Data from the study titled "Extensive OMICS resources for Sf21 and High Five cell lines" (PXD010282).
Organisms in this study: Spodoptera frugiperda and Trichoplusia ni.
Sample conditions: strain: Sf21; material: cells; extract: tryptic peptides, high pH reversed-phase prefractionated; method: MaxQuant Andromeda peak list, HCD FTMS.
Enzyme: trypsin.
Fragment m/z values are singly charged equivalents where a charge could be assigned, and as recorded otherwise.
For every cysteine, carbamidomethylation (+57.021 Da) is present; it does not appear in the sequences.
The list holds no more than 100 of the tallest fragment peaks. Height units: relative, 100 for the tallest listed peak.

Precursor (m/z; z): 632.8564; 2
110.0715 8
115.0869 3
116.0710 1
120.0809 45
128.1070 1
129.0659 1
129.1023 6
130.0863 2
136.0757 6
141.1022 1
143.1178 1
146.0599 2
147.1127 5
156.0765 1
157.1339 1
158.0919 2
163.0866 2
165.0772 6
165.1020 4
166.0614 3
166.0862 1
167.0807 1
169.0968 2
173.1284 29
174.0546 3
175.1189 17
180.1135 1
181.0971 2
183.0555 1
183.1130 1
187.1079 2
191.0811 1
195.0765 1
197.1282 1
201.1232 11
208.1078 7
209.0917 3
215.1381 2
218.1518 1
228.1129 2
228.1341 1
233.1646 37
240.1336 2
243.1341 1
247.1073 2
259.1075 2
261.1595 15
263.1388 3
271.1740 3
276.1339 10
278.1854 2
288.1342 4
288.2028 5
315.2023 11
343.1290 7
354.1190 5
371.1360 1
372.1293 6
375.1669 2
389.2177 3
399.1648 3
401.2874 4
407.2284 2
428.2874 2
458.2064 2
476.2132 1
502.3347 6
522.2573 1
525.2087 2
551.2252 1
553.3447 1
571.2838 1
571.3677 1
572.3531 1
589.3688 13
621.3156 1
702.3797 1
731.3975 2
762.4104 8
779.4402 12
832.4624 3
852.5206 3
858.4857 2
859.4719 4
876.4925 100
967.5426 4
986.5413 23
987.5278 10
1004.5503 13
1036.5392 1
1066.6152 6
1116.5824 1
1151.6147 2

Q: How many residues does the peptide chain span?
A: A total of 10 residues.

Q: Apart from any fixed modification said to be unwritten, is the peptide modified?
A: Yes, this peptide carries oxidation to kynurenine on W5.

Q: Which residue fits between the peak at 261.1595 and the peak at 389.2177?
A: The peaks are 128.0582 apart, matching glutamine (Q) with residue mass 128.0586.

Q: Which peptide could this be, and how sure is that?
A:
* LFQPW[Trp->Kynurenin]STLLR, probability 90%

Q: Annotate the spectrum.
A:
imm(F)	120.0809
y1-NH3	158.0919
y1	175.1189
internal TL-H2O	197.1282
internal TL	215.1381
a2	233.1646
b2	261.1595
y2-NH3	271.1740
internal FQ	276.1339
internal PW[Trp->Kynurenin]	288.1342
y2	288.2028
internal PW[Trp->Kynurenin]S	375.1669
b3	389.2177
y3	401.2874
internal PW[Trp->Kynurenin]ST	476.2132
y4	502.3347
y5	589.3688
internal PW[Trp->Kynurenin]STLL	702.3797
y6-NH3	762.4104
y6	779.4402
y7-H2O	858.4857
y7-NH3	859.4719
y7	876.4925
y8-H2O	986.5413
y8-NH3	987.5278
y8	1004.5503
y9	1151.6147